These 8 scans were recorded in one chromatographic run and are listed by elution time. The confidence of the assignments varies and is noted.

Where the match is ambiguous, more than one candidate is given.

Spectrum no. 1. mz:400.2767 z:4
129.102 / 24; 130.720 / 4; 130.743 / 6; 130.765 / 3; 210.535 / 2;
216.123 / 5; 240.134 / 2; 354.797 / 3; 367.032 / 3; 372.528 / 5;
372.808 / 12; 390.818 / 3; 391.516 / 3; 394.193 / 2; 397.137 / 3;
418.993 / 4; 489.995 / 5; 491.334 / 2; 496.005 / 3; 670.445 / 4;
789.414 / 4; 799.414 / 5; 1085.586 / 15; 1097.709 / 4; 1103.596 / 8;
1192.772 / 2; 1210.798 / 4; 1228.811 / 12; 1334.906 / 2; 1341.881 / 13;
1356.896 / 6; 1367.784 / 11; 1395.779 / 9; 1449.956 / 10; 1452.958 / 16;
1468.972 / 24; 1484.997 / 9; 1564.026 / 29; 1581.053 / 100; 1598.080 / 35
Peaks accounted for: nothing assigned
Top hit: unknown
Observed mass: 1597.078 Da

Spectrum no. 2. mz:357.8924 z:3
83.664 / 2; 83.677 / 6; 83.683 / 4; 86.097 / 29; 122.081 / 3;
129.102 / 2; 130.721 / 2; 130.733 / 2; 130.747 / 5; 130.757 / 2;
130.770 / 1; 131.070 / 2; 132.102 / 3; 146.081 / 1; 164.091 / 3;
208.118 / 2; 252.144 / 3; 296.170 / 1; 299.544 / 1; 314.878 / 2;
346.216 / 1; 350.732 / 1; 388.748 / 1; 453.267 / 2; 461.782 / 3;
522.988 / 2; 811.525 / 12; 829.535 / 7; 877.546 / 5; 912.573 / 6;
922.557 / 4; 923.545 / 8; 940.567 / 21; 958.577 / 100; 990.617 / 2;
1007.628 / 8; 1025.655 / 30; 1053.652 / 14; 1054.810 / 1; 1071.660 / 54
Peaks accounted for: nothing assigned
Top hit: unknown
Observed mass: 1070.655 Da

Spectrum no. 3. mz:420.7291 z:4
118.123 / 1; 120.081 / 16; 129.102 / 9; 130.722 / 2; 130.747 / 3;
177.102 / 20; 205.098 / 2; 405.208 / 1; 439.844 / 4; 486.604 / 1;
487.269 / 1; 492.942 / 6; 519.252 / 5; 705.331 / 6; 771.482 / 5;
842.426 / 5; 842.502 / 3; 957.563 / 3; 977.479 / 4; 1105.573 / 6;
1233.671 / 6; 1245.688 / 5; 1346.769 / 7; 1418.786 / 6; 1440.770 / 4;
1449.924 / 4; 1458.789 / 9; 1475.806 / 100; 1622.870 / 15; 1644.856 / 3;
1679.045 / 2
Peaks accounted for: 405.208 = y3 +TRE, 519.252 = y4 +N, 705.331 = y5 +W, 977.479 = y8 +GSK, 1105.573 = y9 +K, 1233.671 = y10 +K, 1418.786 = y12 +GK, 1475.806 = y13 +G, 1622.870 = y14 +F, 205.098 = b2 +GF, 1458.789 = y13-NH3, 957.563 = b10-H2O, 177.102 = a2, 120.081 = F immonium
Top hit: GFGGKKKGSKWNTRE
Estimated probability: 98%
Observed mass: 1678.887 Da

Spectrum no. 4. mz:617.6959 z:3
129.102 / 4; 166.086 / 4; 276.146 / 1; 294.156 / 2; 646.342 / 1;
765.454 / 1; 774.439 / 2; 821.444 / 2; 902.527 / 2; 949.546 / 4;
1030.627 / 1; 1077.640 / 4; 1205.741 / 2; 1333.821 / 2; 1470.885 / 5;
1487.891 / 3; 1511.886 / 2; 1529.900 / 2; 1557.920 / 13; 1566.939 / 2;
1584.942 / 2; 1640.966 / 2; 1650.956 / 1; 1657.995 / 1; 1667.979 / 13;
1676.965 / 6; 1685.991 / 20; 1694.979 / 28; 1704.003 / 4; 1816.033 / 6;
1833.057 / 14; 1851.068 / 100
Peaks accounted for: 166.086 = y1 +F, 821.444 = y7, 949.546 = y8 +K, 1077.640 = y9 +K, 1205.741 = y10 +K, 1333.821 = y11 +K, 1470.885 = y12 +H, 1557.920 = y13 +S, 1694.979 = y14 +H, 294.156 = b3 +GVH, 646.342 = b6 +SHK, 774.439 = b7 +K, 902.527 = b8 +K, 1030.627 = b9 +K, 1487.891 = b13, 1584.942 = b14 +P, 1685.991 = b15 +T, 1676.965 = y14-H2O, 276.146 = b3-H2O, 1566.939 = b14-H2O, 1667.979 = b15-H2O, 129.102 = a2, 1657.995 = a15, 1851.068 = precursor
Top hit: GVHSHKKKKIRTSPTF
Estimated probability: 99%
Observed mass: 1850.066 Da

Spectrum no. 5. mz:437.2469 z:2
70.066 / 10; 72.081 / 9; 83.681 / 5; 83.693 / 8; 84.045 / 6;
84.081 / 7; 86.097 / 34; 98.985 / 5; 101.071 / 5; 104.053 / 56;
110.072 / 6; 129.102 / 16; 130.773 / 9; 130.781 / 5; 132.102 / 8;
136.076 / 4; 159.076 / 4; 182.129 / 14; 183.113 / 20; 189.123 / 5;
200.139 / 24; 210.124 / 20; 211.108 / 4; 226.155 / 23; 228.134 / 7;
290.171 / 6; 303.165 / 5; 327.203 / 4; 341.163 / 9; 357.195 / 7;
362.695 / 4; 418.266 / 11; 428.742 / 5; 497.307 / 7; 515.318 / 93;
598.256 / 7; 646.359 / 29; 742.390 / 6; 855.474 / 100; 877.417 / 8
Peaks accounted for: 132.102 = y1 +L, 189.123 = y2 +G, 290.171 = y3 +T, 418.266 = y4 +K, 515.318 = y5 +P, 646.359 = y6 +M, 228.134 = b2 +QV, 742.390 = b7, 497.307 = y5-H2O, 210.124 = b2-H2O, 211.108 = b2-NH3, 341.163 = b3-H2O, 362.695 = b7-H2O++, 101.071 = a1, 200.139 = a2, 159.076 = int. TG, 226.155 = int. PK, 327.203 = int. PKT, 357.195 = int. MPK, 70.066 = P immonium, 72.081 = V immonium, 84.045 = Q-NH3 immonium, 84.081 = K-NH3 immonium, 86.097 = L/I immonium, 104.053 = M immonium
Top hit: QVMPKTGL
Estimated probability: 98%
Observed mass: 872.479 Da

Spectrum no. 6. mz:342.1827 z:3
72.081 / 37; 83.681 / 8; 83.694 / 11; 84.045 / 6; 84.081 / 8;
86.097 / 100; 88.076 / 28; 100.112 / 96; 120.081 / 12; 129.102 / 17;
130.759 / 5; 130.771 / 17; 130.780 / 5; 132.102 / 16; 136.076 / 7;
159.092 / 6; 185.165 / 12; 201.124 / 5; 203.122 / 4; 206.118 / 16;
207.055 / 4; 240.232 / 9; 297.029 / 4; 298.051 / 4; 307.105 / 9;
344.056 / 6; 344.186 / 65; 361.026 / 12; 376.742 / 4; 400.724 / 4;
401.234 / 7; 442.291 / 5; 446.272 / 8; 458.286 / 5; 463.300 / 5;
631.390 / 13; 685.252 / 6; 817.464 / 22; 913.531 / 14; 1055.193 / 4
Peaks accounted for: nothing assigned
Top hit: no peptide assigned
Observed mass: 1023.526 Da

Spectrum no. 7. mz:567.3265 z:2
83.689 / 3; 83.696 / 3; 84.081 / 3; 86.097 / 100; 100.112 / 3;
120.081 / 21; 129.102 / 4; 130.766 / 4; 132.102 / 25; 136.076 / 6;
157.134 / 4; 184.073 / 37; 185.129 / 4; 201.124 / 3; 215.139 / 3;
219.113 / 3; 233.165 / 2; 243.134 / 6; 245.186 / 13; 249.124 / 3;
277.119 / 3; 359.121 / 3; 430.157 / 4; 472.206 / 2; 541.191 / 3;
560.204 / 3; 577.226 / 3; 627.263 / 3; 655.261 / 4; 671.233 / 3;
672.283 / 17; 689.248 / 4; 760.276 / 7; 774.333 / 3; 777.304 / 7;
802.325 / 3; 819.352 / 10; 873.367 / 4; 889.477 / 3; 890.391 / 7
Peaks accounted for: nothing assigned
Top hit: unknown
Observed mass: 1132.638 Da

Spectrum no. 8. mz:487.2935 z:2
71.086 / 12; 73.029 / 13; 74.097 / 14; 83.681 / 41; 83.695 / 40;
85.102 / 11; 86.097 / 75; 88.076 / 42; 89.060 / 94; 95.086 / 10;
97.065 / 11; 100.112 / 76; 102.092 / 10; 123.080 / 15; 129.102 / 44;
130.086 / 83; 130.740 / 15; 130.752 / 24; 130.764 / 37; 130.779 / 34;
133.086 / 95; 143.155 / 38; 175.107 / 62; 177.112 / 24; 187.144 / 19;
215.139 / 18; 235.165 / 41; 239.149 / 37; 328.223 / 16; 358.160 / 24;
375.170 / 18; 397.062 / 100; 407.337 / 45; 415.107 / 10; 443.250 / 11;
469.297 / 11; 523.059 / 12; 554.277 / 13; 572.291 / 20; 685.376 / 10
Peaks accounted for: nothing assigned
Top hit: unidentified
Observed mass: 972.572 Da

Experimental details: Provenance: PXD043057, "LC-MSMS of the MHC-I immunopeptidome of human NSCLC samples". The material is from Homo sapiens. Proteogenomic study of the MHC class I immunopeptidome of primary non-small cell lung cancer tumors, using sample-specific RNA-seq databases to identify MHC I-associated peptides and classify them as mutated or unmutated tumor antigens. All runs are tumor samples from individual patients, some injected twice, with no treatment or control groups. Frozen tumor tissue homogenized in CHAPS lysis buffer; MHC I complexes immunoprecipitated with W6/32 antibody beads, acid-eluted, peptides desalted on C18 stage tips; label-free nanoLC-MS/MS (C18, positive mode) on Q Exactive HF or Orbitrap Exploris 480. Conditions of this sample: material: lung tumor tissue; clinical group: non-small cell lung carcinoma; extract: MHC class I immunoprecipitation (W6/32), eluted peptides. Digestion: none; peptides measured without protease treatment.